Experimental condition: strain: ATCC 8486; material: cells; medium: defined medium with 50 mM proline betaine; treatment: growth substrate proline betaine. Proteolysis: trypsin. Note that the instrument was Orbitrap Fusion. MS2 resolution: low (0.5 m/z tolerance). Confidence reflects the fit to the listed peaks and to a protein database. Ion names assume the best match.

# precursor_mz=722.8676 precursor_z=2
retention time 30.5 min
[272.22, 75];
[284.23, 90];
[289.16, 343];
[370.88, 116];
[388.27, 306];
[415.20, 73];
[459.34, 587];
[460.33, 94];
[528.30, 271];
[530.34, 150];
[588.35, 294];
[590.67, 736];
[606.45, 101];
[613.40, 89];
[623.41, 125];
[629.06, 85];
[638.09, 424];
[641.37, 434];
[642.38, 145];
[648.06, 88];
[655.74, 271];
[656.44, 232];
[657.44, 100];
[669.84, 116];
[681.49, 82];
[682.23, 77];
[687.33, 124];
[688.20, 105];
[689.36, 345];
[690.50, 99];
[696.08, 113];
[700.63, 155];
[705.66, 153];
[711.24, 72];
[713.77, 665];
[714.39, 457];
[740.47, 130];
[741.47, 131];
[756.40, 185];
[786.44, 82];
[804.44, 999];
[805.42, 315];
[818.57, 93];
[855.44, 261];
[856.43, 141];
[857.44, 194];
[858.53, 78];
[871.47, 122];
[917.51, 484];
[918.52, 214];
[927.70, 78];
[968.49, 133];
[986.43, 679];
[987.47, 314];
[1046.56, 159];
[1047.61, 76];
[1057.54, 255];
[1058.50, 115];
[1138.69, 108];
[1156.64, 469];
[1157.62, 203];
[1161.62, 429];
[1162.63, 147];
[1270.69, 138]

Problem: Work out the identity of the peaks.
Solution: y2-NH3 at 272.22, b3 at 284.23, y2 at 289.16, y3 at 388.27, y4 at 459.34, y4 13C at 460.33, b5 at 528.30, y5 at 588.35, a6 at 613.40, b6-H2O at 623.41, y11 2+ at 638.09, b6 at 641.37, b6 13C at 642.38, y6 at 689.36, y6 13C at 690.50, prec-H2O 2+ at 713.77, b7 at 756.40, y7-H2O at 786.44, y7 at 804.44, y7 13C at 805.42, b8 at 857.44, b8 13C at 858.53, y8 at 917.51, y8 13C at 918.52, b9-H2O at 968.49, b9 at 986.43, b9 13C at 987.47, y9 at 1046.56, y9 13C at 1047.61, b10 at 1057.54, b10 13C at 1058.50, b11-H2O at 1138.69, b11 at 1156.64, b11 13C at 1157.62, y10 at 1161.62, y10 13C at 1162.63, b12 at 1270.69

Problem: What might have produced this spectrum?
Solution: GLIDEIDTEAVNR
Posterior probability: 99%
Could also be: n/a